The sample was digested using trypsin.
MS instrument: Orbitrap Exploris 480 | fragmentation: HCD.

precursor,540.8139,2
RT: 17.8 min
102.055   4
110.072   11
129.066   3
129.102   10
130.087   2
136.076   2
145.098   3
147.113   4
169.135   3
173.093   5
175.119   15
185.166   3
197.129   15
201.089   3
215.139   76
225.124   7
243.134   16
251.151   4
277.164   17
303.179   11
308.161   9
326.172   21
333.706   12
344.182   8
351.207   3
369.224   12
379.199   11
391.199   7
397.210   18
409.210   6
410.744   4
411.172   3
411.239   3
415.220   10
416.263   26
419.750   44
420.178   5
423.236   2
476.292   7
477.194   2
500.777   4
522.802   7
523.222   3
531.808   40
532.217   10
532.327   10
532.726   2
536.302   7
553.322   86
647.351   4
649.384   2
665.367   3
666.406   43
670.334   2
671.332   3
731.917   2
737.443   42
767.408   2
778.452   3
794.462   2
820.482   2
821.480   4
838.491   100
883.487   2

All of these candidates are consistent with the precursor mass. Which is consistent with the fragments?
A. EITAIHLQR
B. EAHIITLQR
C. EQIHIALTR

Best fit: A
b and y ions with a match: 17 for A, 7 for B and 2 for C.

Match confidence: 99%
Fragment assignments: 102.055: a1 | 110.072: H immonium | 145.098: int TA-CO | 173.093: int TA | 175.119: y1 | 215.139: a2 | 225.124: b2-H2O | 243.134: b2 | 251.151: int IH | 277.164: y4(2+) | 303.179: y2 | 326.172: b3-H2O | 333.706: y5(2+) | 344.182: b3 | 369.224: y6(2+) | 397.210: b4-H2O | 410.744: y7-H2O(2+) | 411.239: y7-NH3(2+) | 415.220: b4 | 416.263: y3 | 419.750: y7(2+) | 423.236: int TAIH | 476.292: y8(2+) | 531.808: precursor-H2O(2+) | 553.322: y4 | 647.351: b6-H2O | 649.384: y5-NH3 | 665.367: b6 | 666.406: y5 | 737.443: y6 | 778.452: b7 | 820.482: y7-H2O | 838.491: y7